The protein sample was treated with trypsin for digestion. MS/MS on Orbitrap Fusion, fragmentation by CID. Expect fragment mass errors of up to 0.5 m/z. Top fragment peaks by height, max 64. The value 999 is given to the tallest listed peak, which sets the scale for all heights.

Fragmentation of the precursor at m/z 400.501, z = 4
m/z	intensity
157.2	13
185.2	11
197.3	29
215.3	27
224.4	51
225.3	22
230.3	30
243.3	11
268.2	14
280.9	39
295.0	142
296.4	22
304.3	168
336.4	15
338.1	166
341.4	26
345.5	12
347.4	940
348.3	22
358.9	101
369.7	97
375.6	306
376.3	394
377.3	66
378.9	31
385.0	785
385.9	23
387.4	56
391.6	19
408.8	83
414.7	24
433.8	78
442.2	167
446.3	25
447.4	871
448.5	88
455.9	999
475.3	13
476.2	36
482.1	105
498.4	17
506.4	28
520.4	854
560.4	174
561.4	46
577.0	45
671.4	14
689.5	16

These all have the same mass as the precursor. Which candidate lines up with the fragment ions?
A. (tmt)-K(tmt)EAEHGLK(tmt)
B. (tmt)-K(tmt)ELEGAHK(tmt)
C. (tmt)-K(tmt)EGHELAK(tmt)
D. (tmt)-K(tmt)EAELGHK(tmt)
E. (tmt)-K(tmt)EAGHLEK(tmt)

Choice C ((tmt)-K(tmt)EGHELAK(tmt)).

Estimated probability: 0.99
Assigned peaks:
455.9	b4(2+)
347.4	b5(3+)
447.4	y2
520.4	b5(2+)
385.0	b6(3+)
376.3	y1
560.4	y3
304.3	b4(3+)
442.2	y6(2+)
358.9	b2(2+)
448.5	y2 M+1
408.8	b7(3+)
377.3	y1 M+1
387.4	b3(2+)
224.4	y2(2+)
561.4	y3 M+1
577.0	b6(2+)
280.9	y3(2+)
689.5	y4